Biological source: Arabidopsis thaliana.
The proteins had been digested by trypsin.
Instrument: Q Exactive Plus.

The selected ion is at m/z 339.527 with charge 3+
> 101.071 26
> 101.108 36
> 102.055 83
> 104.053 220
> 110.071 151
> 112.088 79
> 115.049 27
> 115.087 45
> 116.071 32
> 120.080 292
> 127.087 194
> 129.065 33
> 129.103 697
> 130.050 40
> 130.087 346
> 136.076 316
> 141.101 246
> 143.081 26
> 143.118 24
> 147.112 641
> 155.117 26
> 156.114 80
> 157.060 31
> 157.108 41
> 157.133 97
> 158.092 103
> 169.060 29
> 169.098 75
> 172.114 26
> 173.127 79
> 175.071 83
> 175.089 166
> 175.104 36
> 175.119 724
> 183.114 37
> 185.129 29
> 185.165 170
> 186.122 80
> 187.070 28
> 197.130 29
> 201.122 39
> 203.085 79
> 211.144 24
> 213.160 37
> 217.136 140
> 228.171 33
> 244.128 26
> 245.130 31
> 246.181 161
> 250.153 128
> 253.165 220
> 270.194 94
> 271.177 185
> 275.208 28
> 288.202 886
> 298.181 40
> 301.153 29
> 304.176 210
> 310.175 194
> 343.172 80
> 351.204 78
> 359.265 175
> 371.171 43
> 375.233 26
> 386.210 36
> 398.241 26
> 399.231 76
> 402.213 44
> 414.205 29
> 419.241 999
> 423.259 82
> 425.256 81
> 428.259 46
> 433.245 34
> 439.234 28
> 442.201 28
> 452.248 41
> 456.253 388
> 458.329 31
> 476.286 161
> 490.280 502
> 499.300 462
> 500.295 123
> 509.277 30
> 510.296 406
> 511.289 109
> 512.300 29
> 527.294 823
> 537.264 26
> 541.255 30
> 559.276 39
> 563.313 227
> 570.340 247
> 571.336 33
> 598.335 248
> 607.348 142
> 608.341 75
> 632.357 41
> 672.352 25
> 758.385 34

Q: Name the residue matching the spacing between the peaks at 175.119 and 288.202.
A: For a gap of 113.083, the match is leucine or isoleucine (L/I), with residue mass 113.084.

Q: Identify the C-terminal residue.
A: R = arginine.

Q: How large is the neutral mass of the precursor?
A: From (m/z − 1.00728) × 3 we get 1015.559 Da.

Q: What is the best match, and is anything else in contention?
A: IREGAAMIR (very high)

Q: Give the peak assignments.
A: {"101.071": "int GA-CO", "102.055": "E immonium", "104.053": "M immonium", "112.088": "R-NH3 immonium", "115.087": "int AA-CO", "127.087": "b2-NH3^2", "129.065": "int GA", "143.081": "int AA", "157.108": "y1-H2O", "158.092": "y1-NH3", "169.060": "int EG-H2O", "175.089": "int AM-CO", "175.119": "y1", "187.070": "int EG", "203.085": "int AM", "217.136": "int MI-CO", "245.130": "int MI", "253.165": "b2-NH3", "270.194": "b2", "271.177": "y2-NH3", "288.202": "y2", "343.172": "int REG", "399.231": "b3", "402.213": "y3-NH3", "419.241": "y3", "428.259": "a4", "439.234": "b4-NH3", "452.248": "y8^2", "456.253": "b4", "490.280": "y4", "499.300": "a5", "509.277": "b5-H2O", "527.294": "b5", "598.335": "b6"}

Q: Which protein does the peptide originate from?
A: Pyridoxal 5'-phosphate synthase subunit PDX1.1 (PDX11, O80448), residues 156 to 164 (other genes whose proteins hold it: 6).

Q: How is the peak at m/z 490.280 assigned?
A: The signal at m/z 490.280 corresponds to y4, namely the last 4 residues (AMIR), charge 1+.

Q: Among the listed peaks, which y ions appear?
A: y1, y2, y3, y4 and y8.

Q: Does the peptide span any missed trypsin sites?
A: The peptide has 1, after R2.